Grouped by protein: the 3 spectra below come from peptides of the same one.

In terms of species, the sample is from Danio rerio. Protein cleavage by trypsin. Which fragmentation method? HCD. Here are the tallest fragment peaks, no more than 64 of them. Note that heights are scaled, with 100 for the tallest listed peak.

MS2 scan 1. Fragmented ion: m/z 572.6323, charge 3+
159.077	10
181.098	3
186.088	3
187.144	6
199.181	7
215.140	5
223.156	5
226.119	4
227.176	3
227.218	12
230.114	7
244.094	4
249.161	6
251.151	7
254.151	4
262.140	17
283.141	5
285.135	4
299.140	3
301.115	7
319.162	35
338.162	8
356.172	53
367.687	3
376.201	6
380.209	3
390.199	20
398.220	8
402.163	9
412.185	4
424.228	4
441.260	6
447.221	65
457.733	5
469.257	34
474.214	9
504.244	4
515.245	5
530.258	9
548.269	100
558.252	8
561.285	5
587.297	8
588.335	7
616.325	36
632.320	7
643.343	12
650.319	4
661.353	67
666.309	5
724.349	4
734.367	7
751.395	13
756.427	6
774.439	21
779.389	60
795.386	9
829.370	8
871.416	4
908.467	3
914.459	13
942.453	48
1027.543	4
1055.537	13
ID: AFHIFYYLLTGAGDK, 99%
Annotated peaks: 548.269 (y6), 661.353 (y7), 447.221 (y5), 779.389 (b6), 356.172 (b3), 942.453 (b7), 616.325 (b5), 319.162 (y3), 469.257 (b4), 774.439 (y8), 390.199 (y4), 262.140 (y2), 914.459 (a7), 1055.537 (b8), 751.395 (a6), 643.343 (y7-18), 159.077 (int. TG), 530.258 (y6-18), 398.220 (int. FHI), 338.162 (b3-18), 199.181 (int. LL-28), 301.115 (int. GAGD), 230.114 (int. TGA), 251.151 (int. HI), 441.260 (a4), 756.427 (y8-18), 187.144 (int. LT-28), 561.285 (int. HIFY), 223.156 (int. HI-28), 215.140 (int. LT), 244.094 (int. AGD), 285.135 (int. FH), 1027.543 (a8), 227.176 (int. LL), 186.088 (int. GAG)

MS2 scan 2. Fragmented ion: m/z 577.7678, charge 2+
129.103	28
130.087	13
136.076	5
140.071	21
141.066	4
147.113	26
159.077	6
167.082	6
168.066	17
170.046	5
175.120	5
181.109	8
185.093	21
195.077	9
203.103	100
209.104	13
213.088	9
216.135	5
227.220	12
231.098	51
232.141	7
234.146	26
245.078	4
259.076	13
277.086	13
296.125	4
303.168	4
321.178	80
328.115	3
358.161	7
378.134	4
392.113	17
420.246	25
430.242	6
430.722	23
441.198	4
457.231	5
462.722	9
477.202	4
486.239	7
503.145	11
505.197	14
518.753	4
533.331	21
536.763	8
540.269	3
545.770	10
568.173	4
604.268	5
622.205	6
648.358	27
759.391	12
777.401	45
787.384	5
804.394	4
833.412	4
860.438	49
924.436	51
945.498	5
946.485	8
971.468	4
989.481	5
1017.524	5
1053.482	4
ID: TEM[Oxidation]EDLVSSK, 99%
Annotated peaks: 203.103 (a2), 321.178 (y3), 231.098 (b2), 924.436 (y8), 860.438 (y8-64), 777.401 (y7), 129.103 (y1-18), 648.358 (y6), 234.146 (y2), 147.113 (y1), 420.246 (y4), 430.722 (y8-64^2), 533.331 (y5), 392.113 (int. M[Oxidation]ED), 505.197 (int. M[Oxidation]EDL), 259.076 (int. EM[Oxidation]-18), 130.087 (y1-17), 277.086 (int. EM[Oxidation]), 759.391 (y7-18), 545.770 (p-64^2), 213.088 (b2-18), 462.722 (y8^2), 358.161 (int. EDL), 622.205 (b5), 989.481 (y9-64), 216.135 (y2-18), 457.231 (int. EDLV), 245.078 (int. ED), 378.134 (b3), 1053.482 (y9), 303.168 (y3-18)

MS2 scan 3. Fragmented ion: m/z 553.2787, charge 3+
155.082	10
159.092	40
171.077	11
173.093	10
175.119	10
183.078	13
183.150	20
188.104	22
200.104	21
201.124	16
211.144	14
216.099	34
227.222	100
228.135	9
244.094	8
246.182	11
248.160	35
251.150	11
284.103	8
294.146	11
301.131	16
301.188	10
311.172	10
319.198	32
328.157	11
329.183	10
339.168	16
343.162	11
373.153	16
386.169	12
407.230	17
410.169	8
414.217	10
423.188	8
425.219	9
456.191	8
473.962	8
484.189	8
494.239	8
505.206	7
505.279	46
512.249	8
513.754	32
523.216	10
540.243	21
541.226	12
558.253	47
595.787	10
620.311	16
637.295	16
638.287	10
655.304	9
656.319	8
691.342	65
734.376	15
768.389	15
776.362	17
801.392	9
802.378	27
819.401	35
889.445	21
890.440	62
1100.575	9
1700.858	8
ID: NTINDPLAQADWATK, 99%
Annotated peaks: 691.342 (y6), 890.440 (y8), 558.253 (b5), 505.279 (y4), 159.092 (immonium W), 819.401 (y7), 248.160 (y2), 216.099 (b2), 319.198 (y3), 802.378 (y7-17), 188.104 (a2), 540.243 (b5-18), 200.104 (int. AQ), 183.150 (int. PL-28), 620.311 (y5), 637.295 (b6-18), 373.153 (int. ADW), 768.389 (b7), 211.144 (int. PL), 386.169 (int. AQAD), 541.226 (b5-17), 343.162 (int. IND), 301.188 (a3), 329.183 (b3), 173.093 (int. AT), 311.172 (b3-18), 155.082 (int. AT-18), 1100.575 (y10), 425.219 (b4-18), 801.392 (y7-18), 228.135 (int. IN), 655.304 (b6), 656.319 (y12-18^2)

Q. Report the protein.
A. Myosin-9a isoform X1 (myh9a, A0A8M2BD16).